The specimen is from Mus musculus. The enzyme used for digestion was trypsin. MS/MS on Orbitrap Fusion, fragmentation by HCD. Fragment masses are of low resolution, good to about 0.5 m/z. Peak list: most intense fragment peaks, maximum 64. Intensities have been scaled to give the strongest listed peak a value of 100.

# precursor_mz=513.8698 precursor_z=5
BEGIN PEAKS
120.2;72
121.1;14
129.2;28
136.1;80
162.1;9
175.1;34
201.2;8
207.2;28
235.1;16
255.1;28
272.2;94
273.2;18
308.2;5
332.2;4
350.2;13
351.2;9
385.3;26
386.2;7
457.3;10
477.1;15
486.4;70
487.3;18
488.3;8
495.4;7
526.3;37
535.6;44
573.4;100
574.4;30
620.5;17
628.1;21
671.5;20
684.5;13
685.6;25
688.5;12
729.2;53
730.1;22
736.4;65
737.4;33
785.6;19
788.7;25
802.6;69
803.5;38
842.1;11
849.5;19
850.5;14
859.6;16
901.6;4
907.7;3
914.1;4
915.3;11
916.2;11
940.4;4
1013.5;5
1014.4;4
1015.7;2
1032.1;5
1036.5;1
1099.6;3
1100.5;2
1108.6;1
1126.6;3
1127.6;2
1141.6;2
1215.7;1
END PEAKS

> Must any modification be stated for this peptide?
Negative.

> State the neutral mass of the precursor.
2564.313 Da [(m/z − 1.00728) × 5].

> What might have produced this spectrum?
FSDLKLNGPQDHNHLLYSTIPR
ID confidence: very strong

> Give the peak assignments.
mz,ion
120.2,Imm-F
136.1,Imm-Y
175.1,y1
207.2,a2
235.1,b2
255.1,y2-NH3
272.2,y2
332.2,b3-H2O
350.2,b3
385.3,y3
386.2,y3 iso1
486.4,y4
487.3,y4 iso1
535.6,b14 3+
573.4,y5
574.4,y5 iso1
736.4,y6
737.4,y6 iso1
788.7,y13-H2O 2+
802.6,b14 2+
849.5,y7
915.3,b16 2+
1215.7,b11

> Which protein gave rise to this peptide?
Catenin delta-1 (Ctnnd1, P30999), residues 80 to 101 (not unique: other genes encoding it, 1).

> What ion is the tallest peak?
m/z 573.4 is identified as y5, representing the last 5 residues (STIPR), charge 1+.

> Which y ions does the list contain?
y1, y2, y3, y4, y5, y6 and y7.